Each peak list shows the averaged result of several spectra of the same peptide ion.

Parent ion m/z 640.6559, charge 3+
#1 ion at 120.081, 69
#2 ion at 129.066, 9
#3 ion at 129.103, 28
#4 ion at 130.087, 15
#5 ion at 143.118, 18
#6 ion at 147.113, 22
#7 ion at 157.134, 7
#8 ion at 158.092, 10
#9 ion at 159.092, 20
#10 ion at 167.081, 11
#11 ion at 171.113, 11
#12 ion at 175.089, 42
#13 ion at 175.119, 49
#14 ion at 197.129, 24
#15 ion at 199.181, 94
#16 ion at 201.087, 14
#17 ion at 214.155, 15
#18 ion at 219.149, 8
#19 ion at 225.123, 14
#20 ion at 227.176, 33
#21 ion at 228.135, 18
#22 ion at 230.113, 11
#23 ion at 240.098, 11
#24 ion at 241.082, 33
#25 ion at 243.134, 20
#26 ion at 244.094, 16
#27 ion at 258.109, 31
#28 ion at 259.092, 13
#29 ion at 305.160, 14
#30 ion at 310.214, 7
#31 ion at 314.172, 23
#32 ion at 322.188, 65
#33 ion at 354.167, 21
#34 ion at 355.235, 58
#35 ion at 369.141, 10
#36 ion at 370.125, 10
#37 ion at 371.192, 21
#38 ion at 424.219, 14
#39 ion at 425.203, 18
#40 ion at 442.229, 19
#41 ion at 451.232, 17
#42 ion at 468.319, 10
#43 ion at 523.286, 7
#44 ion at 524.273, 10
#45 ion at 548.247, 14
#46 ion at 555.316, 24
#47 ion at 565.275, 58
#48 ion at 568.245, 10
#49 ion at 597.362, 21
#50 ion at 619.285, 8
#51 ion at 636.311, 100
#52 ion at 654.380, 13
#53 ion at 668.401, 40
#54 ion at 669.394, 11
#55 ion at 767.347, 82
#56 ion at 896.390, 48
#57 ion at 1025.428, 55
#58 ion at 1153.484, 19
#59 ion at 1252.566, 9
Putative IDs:
1. IIQLEAVQEEMANEFR (confident)
Modifications: none
Intensity explained: 77%
Order not fixed by the main ion series: V7-Q8
Annotated peaks: 175.119 (y1), 322.188 (y2), 451.232 (y3), 565.275 (y4), 636.311 (y5), 767.347 (y6), 896.390 (y7), 1025.428 (y8), 1252.566 (y10), 227.176 (b2), 355.235 (b3), 468.319 (b4), 597.362 (b5), 668.401 (b6), 158.092 (y1-NH3), 305.160 (y2-NH3), 548.247 (y4-NH3), 619.285 (y5-NH3), 568.245 (y9-H2O++), 199.181 (a2), 143.118 (int. AV-CO), 171.113 (int. AV), 201.087 (int. EA), 225.123 (int. LE-H2O), 228.135 (int. VQ), 230.113 (int. QE-CO), 240.098 (int. QE-H2O), 241.082 (int. EE-H2O), 243.134 (int. LE), 244.094 (int. NE), 258.109 (int. QE), 259.092 (int. EE), 314.172 (int. LEA), 371.192 (int. QLE), 442.229 (int. QLEA), 120.081 (immonium F), 669.394 (b6 M+1)

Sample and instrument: The sample was sourced from Escherichia coli. Dissociation method: HCD.